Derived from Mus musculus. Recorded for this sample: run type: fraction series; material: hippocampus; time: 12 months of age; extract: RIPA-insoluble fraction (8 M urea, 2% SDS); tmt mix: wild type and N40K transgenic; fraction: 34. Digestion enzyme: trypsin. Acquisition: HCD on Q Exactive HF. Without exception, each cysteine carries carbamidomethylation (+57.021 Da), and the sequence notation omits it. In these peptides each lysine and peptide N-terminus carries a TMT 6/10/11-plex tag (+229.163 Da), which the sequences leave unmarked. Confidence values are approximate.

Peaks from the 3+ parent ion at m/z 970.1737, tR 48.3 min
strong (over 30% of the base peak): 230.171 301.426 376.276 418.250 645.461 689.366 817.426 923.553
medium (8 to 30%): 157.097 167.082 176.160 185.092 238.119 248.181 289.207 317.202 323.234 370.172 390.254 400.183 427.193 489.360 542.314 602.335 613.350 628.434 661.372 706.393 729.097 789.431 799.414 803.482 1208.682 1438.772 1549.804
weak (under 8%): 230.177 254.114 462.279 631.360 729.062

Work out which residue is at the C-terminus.
Lysine [K].

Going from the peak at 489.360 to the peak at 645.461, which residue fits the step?
The interval measures 156.101 and matches arginine (R), residue mass 156.101.

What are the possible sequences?
STPSSQPSANGVQTEGLDYDRLK, 0.99

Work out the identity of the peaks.
230.171 = cleaved tag, 817.426 = b(6), 418.250 = b(2), 376.276 = y(1), 689.366 = b(5), 923.553 = y(5), 645.461 = y(3), 317.202 = b(1), 789.431 = a(6), 390.254 = a(2), 185.092 = internal PS, 323.234 = y(3)²⁺, 602.335 = b(4), 1438.772 = y(10), 370.172 = internal PSAN, 157.097 = internal GV, 400.183 = internal PSSQ, 167.082 = internal PS-H2O, 799.414 = b(6)-H2O, 1208.682 = y(8), 661.372 = a(5), 427.193 = internal PSANG, 489.360 = y(2), 628.434 = y(3)-NH3, 1549.804 = y(11)-NH3, 289.207 = a(1), 462.279 = y(5)²⁺

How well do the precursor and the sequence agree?
That is an error of +0.4 ppm, since the calculated m/z is 970.1733.